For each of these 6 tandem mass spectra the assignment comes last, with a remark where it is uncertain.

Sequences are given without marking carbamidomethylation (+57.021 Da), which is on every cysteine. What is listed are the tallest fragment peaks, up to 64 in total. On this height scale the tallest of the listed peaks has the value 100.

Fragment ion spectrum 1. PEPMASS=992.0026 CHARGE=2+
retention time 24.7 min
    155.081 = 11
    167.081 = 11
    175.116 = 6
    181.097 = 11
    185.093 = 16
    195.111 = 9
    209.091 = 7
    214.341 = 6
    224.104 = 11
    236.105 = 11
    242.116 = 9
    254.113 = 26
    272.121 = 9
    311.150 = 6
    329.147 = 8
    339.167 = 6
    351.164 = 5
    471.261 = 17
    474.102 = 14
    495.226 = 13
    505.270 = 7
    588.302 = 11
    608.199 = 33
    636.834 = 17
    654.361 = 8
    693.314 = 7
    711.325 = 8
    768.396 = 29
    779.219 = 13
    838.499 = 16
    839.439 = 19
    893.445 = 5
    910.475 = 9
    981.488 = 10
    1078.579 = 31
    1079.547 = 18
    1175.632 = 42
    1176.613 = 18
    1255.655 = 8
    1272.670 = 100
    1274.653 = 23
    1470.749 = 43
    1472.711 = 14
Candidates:
1) GPSPSSPTPPPAAAPAEQAPR, 99%
PTMs: none | Calculated monoisotopic mass: 1981.9858 Da | Bond coverage: 12 of 20 | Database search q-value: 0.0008 | Protein: Glucocorticoid-induced transcript 1 protein (Glcci1, Q8K3I9) | Position in protein: 94-114
Annotation:
y1: 175.116
y4: 471.261
y7: 768.396
y8: 839.439
y9: 910.475
y11: 1078.579
y12: 1175.632
y12^2+: 588.302
y13: 1272.670
y13^2+: 636.834
y15: 1470.749
b2: 155.081
b3: 242.116
b4: 339.167
b8: 711.325
y9-NH3: 893.445
y13-NH3: 1255.655
b3-H2O: 224.104
b6-H2O: 495.226
b8-H2O: 693.314
PS-H2O internal: 167.081
PS internal: 185.093
PP internal: 195.111
AEQ internal: 329.147

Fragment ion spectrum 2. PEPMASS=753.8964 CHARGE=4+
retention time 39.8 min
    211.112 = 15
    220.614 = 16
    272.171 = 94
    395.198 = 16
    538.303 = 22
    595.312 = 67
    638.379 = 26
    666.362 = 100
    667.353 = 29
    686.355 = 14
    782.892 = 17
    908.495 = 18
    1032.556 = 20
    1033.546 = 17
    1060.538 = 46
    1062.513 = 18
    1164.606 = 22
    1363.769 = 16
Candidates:
1) ARAPAAQPPAEHGPPPPRPAPGPAEPPEPR, 60%
Annotation:
y2: 272.171
y5: 595.312
y18^2+: 908.495
b6: 538.303
b7: 666.362
b11: 1060.538
b21^2+: 1032.556
b14-H2O^2+: 667.353

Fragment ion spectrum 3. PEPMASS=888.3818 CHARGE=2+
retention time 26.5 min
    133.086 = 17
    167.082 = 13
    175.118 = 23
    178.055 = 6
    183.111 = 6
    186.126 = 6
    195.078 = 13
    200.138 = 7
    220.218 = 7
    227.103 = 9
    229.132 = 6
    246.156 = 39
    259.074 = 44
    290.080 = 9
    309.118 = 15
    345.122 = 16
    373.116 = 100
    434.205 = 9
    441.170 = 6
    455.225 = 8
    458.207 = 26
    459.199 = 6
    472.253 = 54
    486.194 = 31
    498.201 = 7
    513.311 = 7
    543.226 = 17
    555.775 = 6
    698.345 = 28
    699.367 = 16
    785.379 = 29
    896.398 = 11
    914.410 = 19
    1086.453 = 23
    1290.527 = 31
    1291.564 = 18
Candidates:
1) (-17.03)-QM(+15.99)NLGFGDESPEPEAR, 99%
PTMs: cyclisation to pyroglutamate on the N-terminus and oxidation on M2 | Calculated monoisotopic mass: 1774.7468 Da | Bond coverage: 11 of 15 | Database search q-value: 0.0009 | Protein: Rho GTPase-activating protein 23 (Arhgap23, Q69ZH9) | Position in protein: 506-521
Annotation:
y1: 175.118
y2: 246.156
y4: 472.253
y6: 698.345
y7: 785.379
y8: 914.410
y10: 1086.453
b2: 259.074
b3: 373.116
b4: 486.194
b5: 543.226
y2-NH3: 229.132
y4-NH3: 455.225
y8-H2O: 896.398
b3-CH4SO: 309.118
a3: 345.122
a4: 458.207
PE internal: 227.103

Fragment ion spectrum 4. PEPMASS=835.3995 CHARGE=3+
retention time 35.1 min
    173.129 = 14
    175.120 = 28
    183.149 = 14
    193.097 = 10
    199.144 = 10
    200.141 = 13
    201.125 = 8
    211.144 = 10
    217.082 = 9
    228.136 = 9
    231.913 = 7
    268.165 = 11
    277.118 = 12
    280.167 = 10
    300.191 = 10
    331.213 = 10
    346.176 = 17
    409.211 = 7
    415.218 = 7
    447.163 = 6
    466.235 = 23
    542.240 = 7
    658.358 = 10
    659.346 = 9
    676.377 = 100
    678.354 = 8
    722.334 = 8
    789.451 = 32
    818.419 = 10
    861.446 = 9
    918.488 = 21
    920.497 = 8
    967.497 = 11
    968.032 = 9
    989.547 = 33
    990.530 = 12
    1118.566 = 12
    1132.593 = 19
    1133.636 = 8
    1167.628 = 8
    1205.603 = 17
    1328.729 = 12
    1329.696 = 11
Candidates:
1) LSYASAESLETM(+15.99)SEAELPLGFSR, 99%
PTMs: oxidation on M12 | Calculated monoisotopic mass: 2503.1788 Da | Bond coverage: 11 of 22 | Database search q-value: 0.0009 | Protein: SRC kinase signaling inhibitor 1 (Srcin1, Q9QWI6) | Position in protein: 204-226
Annotation:
y1: 175.120
y3: 409.211
y4: 466.235
y6: 676.377
y7: 789.451
y8: 918.488
y9: 989.547
y10: 1118.566
y11: 1205.603
b2: 201.125
b7: 722.334
y6-H2O: 658.358
y6-NH3: 659.346
b3-H2O: 346.176
a2: 173.129
ES internal: 217.082
PLG internal: 268.165

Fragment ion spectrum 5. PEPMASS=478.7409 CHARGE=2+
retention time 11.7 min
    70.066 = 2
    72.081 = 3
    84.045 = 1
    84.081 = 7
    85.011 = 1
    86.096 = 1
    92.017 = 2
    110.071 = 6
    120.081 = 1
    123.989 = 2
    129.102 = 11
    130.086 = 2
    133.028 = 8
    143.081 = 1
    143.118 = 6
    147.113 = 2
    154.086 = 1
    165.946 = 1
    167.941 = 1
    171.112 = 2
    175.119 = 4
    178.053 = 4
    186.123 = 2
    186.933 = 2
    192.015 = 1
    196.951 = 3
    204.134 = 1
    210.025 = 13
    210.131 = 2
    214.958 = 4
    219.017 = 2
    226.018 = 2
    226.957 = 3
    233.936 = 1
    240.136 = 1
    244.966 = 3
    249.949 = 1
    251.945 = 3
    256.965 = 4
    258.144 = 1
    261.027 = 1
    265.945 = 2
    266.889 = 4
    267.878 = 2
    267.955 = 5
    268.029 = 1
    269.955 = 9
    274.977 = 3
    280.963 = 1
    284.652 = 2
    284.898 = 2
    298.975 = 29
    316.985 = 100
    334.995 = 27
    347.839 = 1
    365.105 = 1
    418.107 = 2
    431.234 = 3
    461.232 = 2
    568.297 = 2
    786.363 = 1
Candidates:
1) AVSMHNAAR, 90%
PTMs: none | Calculated monoisotopic mass: 955.4658 Da | Bond coverage: 5 of 8 | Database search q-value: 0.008
Annotation:
y1: 175.119
y4: 431.234
y5: 568.297
y5^2+: 284.652
y7: 786.363
b2: 171.112
b3: 258.144
b3-H2O: 240.136
a2: 143.118
immonium V: 72.081
immonium H: 110.071

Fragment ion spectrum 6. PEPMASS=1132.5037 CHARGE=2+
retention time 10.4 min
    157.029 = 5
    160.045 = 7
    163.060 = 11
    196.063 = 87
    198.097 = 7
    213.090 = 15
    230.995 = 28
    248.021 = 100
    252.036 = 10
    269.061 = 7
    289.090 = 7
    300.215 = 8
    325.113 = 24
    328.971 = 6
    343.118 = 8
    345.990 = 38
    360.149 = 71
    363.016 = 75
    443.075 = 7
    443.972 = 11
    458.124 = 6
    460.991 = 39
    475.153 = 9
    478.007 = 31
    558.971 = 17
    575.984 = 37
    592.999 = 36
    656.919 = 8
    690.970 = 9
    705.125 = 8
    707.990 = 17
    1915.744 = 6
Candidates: unidentified

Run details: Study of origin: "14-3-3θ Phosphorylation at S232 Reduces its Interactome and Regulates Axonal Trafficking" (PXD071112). Source organism: Mus musculus. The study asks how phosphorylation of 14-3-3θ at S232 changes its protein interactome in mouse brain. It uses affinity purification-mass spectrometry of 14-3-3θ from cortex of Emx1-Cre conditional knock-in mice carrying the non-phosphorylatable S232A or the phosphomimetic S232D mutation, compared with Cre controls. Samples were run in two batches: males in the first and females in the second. Cleaved with trypsin. Note that the data were acquired on LTQ Orbitrap Velos with HCD fragmentation.